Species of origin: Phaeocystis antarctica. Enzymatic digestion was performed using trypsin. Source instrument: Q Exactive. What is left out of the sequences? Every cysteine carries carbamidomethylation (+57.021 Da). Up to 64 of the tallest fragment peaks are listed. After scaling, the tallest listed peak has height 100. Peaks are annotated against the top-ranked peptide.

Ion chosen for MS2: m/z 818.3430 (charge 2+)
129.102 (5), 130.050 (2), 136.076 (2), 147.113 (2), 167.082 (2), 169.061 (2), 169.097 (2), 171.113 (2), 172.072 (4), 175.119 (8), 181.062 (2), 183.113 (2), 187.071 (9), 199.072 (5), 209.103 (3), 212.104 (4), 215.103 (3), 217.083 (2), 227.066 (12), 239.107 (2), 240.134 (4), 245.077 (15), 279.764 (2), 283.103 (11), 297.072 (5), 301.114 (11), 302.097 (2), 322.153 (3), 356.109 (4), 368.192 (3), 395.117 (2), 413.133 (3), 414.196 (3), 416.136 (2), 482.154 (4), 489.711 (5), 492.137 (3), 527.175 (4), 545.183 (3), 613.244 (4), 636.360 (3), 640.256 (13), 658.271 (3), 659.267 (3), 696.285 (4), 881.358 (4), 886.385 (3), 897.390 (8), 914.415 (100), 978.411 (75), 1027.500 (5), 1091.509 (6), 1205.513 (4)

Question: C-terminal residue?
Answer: R, arginine.

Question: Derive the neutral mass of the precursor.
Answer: Using (m/z − 1.00728) × 2, the mass is 1634.671 Da.

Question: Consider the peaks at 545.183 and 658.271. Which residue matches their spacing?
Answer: Peak-to-peak difference 113.088; matches leucine or isoleucine (L/I), residue mass 113.084.

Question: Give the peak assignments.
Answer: internal EG-H2O (169.061); internal GN (172.072); y1 (175.119); internal EG (187.071); internal PN (212.104); a2 (217.083); b2-H2O (227.066); b2 (245.077); internal EGN-H2O (283.103); internal EGN (301.114); internal DEG (302.097); y2 (322.153); b3-H2O (356.109); b4-H2O (413.133); internal EGNL (414.196); y8(2+) (489.711); b5-H2O (527.175); b5 (545.183); b6-H2O (640.256); b6 (658.271); y5 (696.285); y7 (881.358); y8-CH4SO (914.415); y8 (978.411); y9-CH4SO (1027.500); y9 (1091.509)

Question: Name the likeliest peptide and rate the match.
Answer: EDEGNLPNANMEM[+15.9949]R (90%) / EDEGNLPNANM[+15.9949]EMR (10%)

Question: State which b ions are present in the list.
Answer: b2, b5 and b6.

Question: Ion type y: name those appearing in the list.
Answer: y1, y2, y5, y7, y8 and y9.

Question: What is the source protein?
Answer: coproporphyrinogen oxidase (PANT1444_LOCUS7953, A0A7S0EH10), residues 84 to 97.